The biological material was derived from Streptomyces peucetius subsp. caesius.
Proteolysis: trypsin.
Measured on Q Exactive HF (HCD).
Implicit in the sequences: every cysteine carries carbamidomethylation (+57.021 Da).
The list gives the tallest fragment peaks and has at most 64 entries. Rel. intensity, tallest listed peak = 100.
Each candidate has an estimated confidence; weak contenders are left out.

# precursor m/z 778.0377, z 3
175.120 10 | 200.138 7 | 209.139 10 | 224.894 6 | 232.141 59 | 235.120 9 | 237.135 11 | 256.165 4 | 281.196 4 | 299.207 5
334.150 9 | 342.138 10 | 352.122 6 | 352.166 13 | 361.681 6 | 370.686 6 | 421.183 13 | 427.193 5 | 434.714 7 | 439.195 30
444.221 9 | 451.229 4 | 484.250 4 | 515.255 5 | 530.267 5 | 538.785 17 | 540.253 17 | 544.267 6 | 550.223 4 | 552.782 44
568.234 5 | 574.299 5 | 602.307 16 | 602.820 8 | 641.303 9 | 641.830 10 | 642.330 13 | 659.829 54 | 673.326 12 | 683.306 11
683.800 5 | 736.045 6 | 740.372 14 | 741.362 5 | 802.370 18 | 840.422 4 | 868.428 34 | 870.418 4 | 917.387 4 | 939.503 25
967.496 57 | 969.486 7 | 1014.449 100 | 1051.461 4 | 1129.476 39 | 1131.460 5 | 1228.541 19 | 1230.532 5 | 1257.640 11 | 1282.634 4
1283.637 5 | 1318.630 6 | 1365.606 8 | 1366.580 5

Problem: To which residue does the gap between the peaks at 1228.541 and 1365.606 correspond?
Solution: The residue mass of histidine (H) is 137.059, which matches the gap of 137.065.

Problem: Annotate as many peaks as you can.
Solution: y1 +R (175.12) | y2 +G (232.14) | y4 +PD (444.22) | y5 +A (515.26) | y7 +AS (673.33) | y8 +E (802.37) | y9 +D (917.39) | y10 +P (1014.45) | y11 +D (1129.48) | y12 +V (1228.54) | y13 +H (1365.61) | y13^2 (683.31) | b6 (540.25) | b7 +T (641.30) | b8 +V (740.37) | b8^2 (370.69) | b9 +Q (868.43) | b9^2 (434.71) | b10 +V (967.50) | b10^2 (484.25) | b11^2 +H (552.78) | b12^2 +V (602.31) | b13^2 +D (659.83) | y4-NH3 (427.19) | b8-H2O^2 (361.68) | b11-NH3^2 (544.27) | a10 (939.50) | internal VH-CO (209.14) | internal VH (237.14) | internal VHVD (451.23)

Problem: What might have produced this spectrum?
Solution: RGGPGDTVQVHVDPDEASAPDGR
Posterior probability: 0.99

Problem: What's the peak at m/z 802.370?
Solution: The peak at m/z 802.370 comes from y8, that is, the last 8 residues (EASAPDGR), charge 1+.